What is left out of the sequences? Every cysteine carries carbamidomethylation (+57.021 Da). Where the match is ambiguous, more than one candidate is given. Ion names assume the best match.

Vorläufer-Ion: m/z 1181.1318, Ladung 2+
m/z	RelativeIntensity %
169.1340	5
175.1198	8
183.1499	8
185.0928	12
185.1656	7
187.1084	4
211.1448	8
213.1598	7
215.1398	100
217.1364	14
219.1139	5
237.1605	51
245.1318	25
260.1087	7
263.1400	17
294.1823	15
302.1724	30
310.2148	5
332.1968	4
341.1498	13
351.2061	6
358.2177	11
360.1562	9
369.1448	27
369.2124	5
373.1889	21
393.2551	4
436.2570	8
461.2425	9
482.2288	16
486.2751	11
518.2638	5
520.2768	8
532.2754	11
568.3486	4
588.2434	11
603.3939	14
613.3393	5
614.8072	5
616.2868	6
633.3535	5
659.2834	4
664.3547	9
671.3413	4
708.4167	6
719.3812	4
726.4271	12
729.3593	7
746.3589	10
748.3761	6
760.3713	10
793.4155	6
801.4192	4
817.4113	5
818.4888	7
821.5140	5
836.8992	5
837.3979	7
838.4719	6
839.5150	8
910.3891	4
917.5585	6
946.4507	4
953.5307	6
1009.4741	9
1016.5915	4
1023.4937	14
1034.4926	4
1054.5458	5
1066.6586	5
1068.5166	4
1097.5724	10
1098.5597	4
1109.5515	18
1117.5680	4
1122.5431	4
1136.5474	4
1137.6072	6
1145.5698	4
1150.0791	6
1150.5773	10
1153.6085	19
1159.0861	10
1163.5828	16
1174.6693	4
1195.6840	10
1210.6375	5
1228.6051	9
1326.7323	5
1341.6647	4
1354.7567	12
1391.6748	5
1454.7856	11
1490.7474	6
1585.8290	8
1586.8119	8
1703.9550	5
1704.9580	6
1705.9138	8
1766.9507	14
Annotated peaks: 215.1398 is y2 +PV | 302.1724 is y3 +S | 245.1318 is b2 +LM | 358.2177 is b3 +L | 568.3486 is b5 +PL | 726.4271 is b7 +GT | 839.5150 is b8 +I | 1195.6840 is b12 | 1326.7323 is b13 +M | 1454.7856 is b14 +Q | 1585.8290 is b15 +M | 708.4167 is b7-H2O | 821.5140 is b8-H2O | 217.1364 is a2 | 369.2124 is int(PLGT)
Candidates:
1. LMLPLGTIGGLEMQMYVIVSPV (99%)
Molecular formula: C108H181N23O29S3; Bond coverage: 11 of 21; Stretches of unproven order: L1-M2, P4-L5, G6-T7, G9-E12, Y16-V19, P21-V22

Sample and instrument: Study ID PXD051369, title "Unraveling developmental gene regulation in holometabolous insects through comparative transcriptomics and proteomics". Organism(s): Bombyx mori. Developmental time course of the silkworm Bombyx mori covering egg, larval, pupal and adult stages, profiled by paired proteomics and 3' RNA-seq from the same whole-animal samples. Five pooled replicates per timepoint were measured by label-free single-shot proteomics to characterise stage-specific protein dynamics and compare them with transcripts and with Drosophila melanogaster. Recorded for this sample: material: whole animal; time: pupa, day 3 post-pupation; stage: pupa. Digestion of the proteins employed trypsin. Precursors were fragmented using HCD; instrument: Orbitrap Exploris 480.